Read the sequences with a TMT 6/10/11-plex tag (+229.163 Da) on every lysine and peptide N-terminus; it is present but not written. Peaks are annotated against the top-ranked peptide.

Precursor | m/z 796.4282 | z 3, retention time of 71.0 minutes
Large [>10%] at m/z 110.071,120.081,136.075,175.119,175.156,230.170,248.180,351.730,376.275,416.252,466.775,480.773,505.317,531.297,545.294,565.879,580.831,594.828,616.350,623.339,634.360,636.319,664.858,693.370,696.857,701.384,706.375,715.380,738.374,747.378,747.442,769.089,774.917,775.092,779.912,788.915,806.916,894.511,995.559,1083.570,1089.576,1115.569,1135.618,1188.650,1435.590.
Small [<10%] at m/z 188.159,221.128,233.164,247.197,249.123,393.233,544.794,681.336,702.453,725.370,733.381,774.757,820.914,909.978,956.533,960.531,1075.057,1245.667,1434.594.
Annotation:
  376.275 y1
  505.317 y2
  634.360 y3
  747.442 y4
  894.511 y5
  995.559 y6
  702.453 b2
  351.730 b2++
  416.252 b3++
  960.531 b4
  480.773 b4++
  1089.576 b5
  545.294 b5++
  1188.650 b6
  594.828 b6++
  1245.667 b7
  623.339 b7++
  696.857 b8++
  747.378 b9++
  820.914 b10++
  616.350 y3-H2O
  1135.618 y8-CH4SO
  738.374 b9-H2O++
  775.092 prec-CH4SO+++
  221.128 int TF-CO
  249.123 int TF
  120.081 immonium F
  230.170 tag ion
Suggested sequence: KDEEEVGM(ox)TFIEEK - 99%
Mods: oxidation on M8 | Elemental formula: C96[13C]12H174N19[15N]3O35S | Theoretical neutral mass: 2386.2546 Da | Precursor error: +3.4 ppm | Share of listed intensity explained: 64% | Cleavages seen: 12 of 13 | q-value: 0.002 | Protein's organism: Plasmodium falciparum | Observed mass: 2386.263 Da

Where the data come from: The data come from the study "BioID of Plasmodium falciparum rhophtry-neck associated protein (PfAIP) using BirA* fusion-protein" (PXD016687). Source organism: Plasmodium falciparum. Sample details: material: schizont-infected erythrocytes; genotype: PfAIP-2xFKBP-GFP with mCherry-FRB-BirA* ligase; extract: streptavidin enrichment of biotinylated proteins; method: TMT labelling, nanoLC-MS/MS Q Exactive Plus, positive DDA; mixed samples: rapalog-treated and untreated. Cleavage enzyme: trypsin.